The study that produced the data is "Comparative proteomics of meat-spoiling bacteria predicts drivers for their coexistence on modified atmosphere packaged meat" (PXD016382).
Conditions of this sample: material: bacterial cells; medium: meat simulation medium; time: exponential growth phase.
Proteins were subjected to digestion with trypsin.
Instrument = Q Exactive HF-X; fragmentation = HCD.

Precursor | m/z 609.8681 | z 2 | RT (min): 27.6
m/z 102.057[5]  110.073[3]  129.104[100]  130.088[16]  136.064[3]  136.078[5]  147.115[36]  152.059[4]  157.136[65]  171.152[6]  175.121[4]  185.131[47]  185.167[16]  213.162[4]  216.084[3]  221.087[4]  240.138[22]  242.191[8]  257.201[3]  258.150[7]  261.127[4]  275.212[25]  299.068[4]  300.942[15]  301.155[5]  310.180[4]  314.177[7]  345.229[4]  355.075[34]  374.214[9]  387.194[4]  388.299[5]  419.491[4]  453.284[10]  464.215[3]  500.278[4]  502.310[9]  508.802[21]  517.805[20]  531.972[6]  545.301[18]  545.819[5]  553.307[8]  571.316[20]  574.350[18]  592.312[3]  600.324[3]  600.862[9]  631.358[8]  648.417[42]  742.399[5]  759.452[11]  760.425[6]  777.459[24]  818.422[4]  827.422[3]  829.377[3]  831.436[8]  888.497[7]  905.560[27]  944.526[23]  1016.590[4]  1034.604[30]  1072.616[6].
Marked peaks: y1 at 147.115, y2 at 275.212, y3 at 388.299, y5 at 648.417, y6 at 777.459, y7 at 905.560, y7^2+ at 453.284, y8 at 1034.604, y8^2+ at 517.805, y9^2+ at 574.350, b2 at 185.131, b3 at 314.177, b5 at 571.316, b7 at 831.436, b8 at 944.526, b9 at 1072.616, y1-H2O at 129.104, y1-NH3 at 130.088, y2-H2O at 257.201, y6-H2O at 759.452, y8-H2O at 1016.590, y8-H2O^2+ at 508.802, b5-H2O at 553.307, a2 at 157.136, p-H2O^2+ at 600.862, int. EK-H2O at 240.138, int. LK at 242.191, int. EK at 258.150, int. PY at 261.127, int. PYL at 374.214, int. EKE at 387.194, int. IEKE at 500.278, int. PYLK at 502.310, imm E at 102.057, imm Y at 136.078
ID: AIEKEPYLKK
Estimated confidence: possible, 50%
Alternative assignments: ALEKEPYLKK - possible, 50%
I/L variants: identical fragment masses.